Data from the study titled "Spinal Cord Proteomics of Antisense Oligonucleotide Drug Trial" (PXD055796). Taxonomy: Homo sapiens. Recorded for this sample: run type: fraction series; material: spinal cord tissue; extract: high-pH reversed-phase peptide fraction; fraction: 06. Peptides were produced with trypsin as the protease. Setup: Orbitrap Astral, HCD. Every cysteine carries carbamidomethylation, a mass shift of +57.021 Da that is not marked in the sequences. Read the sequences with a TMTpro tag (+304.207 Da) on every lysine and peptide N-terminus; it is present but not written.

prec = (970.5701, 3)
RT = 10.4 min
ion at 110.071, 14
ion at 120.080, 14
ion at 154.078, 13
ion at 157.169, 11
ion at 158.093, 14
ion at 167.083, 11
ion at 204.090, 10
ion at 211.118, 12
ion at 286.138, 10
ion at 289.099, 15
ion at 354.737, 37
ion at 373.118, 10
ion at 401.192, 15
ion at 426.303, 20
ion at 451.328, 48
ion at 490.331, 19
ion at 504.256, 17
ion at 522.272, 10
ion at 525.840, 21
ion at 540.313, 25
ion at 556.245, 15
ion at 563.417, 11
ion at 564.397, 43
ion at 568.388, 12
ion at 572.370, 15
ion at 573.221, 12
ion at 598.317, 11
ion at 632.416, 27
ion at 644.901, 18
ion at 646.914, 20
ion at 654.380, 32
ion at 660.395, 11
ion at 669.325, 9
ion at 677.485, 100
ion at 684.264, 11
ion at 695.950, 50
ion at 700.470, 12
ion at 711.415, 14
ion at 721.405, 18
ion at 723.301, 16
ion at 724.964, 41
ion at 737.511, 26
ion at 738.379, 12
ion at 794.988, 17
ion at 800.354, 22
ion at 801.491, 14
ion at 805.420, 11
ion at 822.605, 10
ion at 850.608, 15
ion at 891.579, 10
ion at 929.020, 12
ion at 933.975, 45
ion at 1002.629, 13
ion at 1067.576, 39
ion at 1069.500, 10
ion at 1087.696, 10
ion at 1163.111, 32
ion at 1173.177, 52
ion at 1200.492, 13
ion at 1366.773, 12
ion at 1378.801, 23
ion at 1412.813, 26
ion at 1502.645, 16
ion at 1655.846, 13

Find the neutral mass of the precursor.
Evaluating 3 × (m/z − 1.00728) gives 2908.688 Da.

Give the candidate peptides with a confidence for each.
* KIEALQVGACPDQDVLLK: 99%

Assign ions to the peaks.
y3 at 677.485, b7^2 at 695.950, y1 at 451.328, y2 at 564.397, b14^2 at 1067.576, b1 at 737.511, b4^2 at 525.840, b3^2 at 490.331, b2 at 850.608, y6-NH3 at 1002.629, y5 at 891.579, a2 at 822.605, internal CPD at 373.118